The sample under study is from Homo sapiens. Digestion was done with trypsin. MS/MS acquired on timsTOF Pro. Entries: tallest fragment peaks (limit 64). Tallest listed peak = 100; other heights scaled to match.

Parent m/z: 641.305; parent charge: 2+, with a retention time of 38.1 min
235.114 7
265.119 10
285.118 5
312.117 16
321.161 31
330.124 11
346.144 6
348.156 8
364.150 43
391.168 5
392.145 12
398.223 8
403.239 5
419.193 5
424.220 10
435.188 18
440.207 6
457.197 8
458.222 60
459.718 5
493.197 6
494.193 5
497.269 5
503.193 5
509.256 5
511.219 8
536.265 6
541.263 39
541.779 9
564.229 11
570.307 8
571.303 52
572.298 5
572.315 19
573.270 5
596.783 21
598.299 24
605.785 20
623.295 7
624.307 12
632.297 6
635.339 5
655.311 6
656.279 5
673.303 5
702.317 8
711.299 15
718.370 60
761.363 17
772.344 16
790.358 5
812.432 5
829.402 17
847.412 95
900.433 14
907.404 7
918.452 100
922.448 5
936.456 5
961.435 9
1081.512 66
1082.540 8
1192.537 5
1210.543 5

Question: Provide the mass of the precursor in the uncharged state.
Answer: Take the m/z, subtract 1.00728, multiply what remains by 2, and you get 1280.595 Da.

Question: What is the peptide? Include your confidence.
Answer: AEYAEFLHC[Propionamide]K (confidence 0.99)

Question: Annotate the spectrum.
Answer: 918.452 -> y7, 847.412 -> y6, 1081.512 -> y8, 718.370 -> y5, 458.222 -> y3, 571.303 -> y4, 364.150 -> b3, 541.263 -> y8++, 321.161 -> y2, 596.783 -> y9-H2O++, 605.785 -> y9++, 435.188 -> b4, 829.402 -> y6-H2O, 711.299 -> b6, 900.433 -> y7-H2O, 564.229 -> b5, 961.435 -> b8, 348.156 -> AEF internal, 511.219 -> YAEF internal, 632.297 -> p-H2O++, 346.144 -> b3-H2O, 440.207 -> y3-H2O, 1192.537 -> y9-H2O, 1210.543 -> y9